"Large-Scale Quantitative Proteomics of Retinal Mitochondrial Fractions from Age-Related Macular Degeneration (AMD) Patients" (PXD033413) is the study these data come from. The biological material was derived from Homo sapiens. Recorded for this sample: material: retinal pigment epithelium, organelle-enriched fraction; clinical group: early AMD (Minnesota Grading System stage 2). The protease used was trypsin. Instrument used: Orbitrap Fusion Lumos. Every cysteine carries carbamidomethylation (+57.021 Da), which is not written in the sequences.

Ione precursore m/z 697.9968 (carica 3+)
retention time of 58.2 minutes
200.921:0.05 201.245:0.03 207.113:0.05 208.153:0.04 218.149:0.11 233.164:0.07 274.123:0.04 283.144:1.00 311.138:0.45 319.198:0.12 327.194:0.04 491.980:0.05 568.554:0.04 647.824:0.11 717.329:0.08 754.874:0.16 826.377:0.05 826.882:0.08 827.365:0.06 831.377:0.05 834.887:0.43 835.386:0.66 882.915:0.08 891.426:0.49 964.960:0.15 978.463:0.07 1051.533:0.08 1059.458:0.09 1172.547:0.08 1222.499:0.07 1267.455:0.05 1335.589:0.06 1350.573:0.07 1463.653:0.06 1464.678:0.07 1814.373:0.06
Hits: {"YFICDVGNREEVYQTAK": 0.90}
PTMs: only the fixed ones
Chemical formula: C92H138N24O30S
Theoretical neutral mass: 2090.9731 Da
Precursor error: -2.2 ppm
Share of listed intensity explained: 75%
Cleavages seen: 7 of 16
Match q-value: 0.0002
Protein match: Short-chain dehydrogenase/reductase 3 (DHRS3, O75911)
Position in protein: 92-108
Cleavage: one end was not made by the enzyme
Stretches of unproven order: D5-V6, G7-Q14, A16-K17
Interpreted peaks:
m/z 218.149: y2
m/z 274.123: internal IC
m/z 283.144: a2
m/z 311.138: b2
m/z 319.198: y3
m/z 647.824: y11++
m/z 754.874: y13++
m/z 826.377: y14-NH3++
m/z 826.882: y14-NH3++ 13C
m/z 834.887: y14++
m/z 835.386: y14++ 13C
m/z 882.915: y15-NH3++
m/z 891.426: y15++
m/z 964.960: y16++